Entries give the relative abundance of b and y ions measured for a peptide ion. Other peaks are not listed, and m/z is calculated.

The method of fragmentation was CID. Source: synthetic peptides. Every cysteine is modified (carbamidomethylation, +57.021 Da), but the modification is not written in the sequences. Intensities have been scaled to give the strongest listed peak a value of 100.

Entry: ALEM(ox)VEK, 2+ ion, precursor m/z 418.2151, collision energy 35
147.113 6 y1
185.128 25 b2
276.155 3 y2
314.171 1 b3
326.155 4 y5++
375.224 2 y3
382.697 9 y6++
461.206 2 b4
522.259 7 y4
560.275 4 b5
651.302 100 y5
689.317 12 b6
764.386 3 y6

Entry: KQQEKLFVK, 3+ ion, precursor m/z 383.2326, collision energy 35
147.113 4 y1
246.181 1 y2
253.670 4 y4++
317.718 2 y5++
378.224 100 b6++
393.250 4 y3
451.758 2 b7++
501.293 19 b8++
506.334 6 y4
510.298 9 y8++
514.262 1 b4
642.357 1 b5

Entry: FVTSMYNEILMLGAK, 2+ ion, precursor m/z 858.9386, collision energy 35
275.171 16 y3
348.192 9 b3
388.255 14 y4
437.757 11 y8++
519.296 30 y5
566.264 16 b5
632.380 39 y6
641.830 4 y11++
685.346 2 y12++
729.328 12 b6
735.870 48 y13++
745.464 52 y7
785.404 7 y14++
843.371 14 b7
874.507 16 y8
972.413 9 b8
988.550 50 y9
1085.497 12 b9
1151.613 100 y10
1198.581 11 b10
1282.653 21 y11
1329.622 9 b11
1369.685 27 y12
1442.706 16 b12
1470.733 30 y13
1569.802 2 y14
1570.764 5 b14

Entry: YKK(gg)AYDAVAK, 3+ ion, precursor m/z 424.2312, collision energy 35
147.113 15 y1
159.113 3 y3++
194.631 2 y4++
218.150 19 y2
252.145 3 y5++
267.655 3 b3++
292.166 13 b2
303.174 14 b4++
317.218 23 y3
333.676 16 y6++
369.195 9 y7++
384.706 35 b5++
388.255 71 y4
442.219 55 b6++
477.738 20 b7++
490.264 6 y8++
503.282 100 y5
527.272 44 b8++
534.303 20 b3
554.311 74 y9++
562.790 33 b9++
605.341 18 b4
666.346 33 y6
737.383 17 y7
768.404 7 b5
883.431 2 b6
954.468 5 b7

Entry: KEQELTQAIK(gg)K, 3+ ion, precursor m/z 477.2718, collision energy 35
147.113 3 y1
251.671 5 y3++
258.145 4 b2
287.190 11 y4++
314.669 9 b5++
351.219 28 y5++
365.193 54 b6++
386.203 7 b3
389.251 37 y2
401.743 28 y6++
429.222 18 b7++
458.285 57 y7++
464.740 38 b8++
502.335 84 y3
515.246 18 b4
521.282 9 b9++
522.806 5 y8++
573.372 100 y4
586.835 2 y9++
628.330 49 b5
642.351 23 b10++
651.357 7 y10++
701.430 34 y5
729.378 25 b6
802.478 5 y6
857.436 11 b7
928.473 8 b8
1041.557 2 b9

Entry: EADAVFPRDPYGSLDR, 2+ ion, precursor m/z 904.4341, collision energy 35
547.283 1 y5
588.294 4 y10++
661.828 2 y11++
711.362 2 y12++
746.881 75 y13++
804.394 4 y14++
807.400 100 y7
839.913 11 y15++
886.442 7 b8
922.427 2 y8
1001.469 86 b9
1318.606 4 b12
1633.749 12 b15

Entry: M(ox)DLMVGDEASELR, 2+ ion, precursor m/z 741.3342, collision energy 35
263.070 7 b2
288.203 5 y2
376.154 26 b3
417.246 4 y3
504.278 10 y4
507.194 18 b4
553.761 2 y10++
575.315 8 y5
606.263 37 b5
610.303 2 y11++
663.284 4 b6
667.816 1 y12++
704.357 7 y6
778.311 3 b7
819.384 9 y7
876.406 100 y8
907.354 5 b8
975.474 55 y9
978.391 7 b9
1065.423 3 b10
1106.515 33 y10
1194.465 4 b11
1219.599 5 y11
1307.549 3 b12

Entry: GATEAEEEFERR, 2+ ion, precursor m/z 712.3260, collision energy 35
230.114 4 b3
331.220 26 y2
359.156 4 b4
430.193 6 b5
433.212 42 y6++
460.263 3 y3
497.733 8 y7++
533.252 100 y8++
559.236 7 b6
597.773 13 y9++
607.331 31 y4
625.270 6 b11++
648.297 35 y10++
683.815 22 y11++
688.278 11 b7
736.374 22 y5
817.321 7 b8
865.416 16 y6
964.389 5 b9
994.459 5 y7
1065.496 6 y8
1093.432 7 b10
1194.539 3 y9
1249.533 31 b11
1295.586 1 y10

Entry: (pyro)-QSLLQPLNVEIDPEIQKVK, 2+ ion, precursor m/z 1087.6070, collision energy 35
425.239 8 b4
502.335 2 y4
535.316 3 y9++
553.298 11 b5
615.419 4 y5
649.372 2 y11++
650.351 2 b6
706.393 2 y12++
744.461 1 y6
763.435 4 b7
811.462 41 y14++
841.514 100 y7
875.491 3 y15++
877.478 2 b8
932.033 2 y16++
956.541 17 y8
976.546 28 b9
1069.625 8 y9
1105.589 1 b10
1198.668 20 y10
1218.673 1 b11
1297.736 9 y11
1411.779 9 y12
1524.863 1 y13
1621.916 30 y14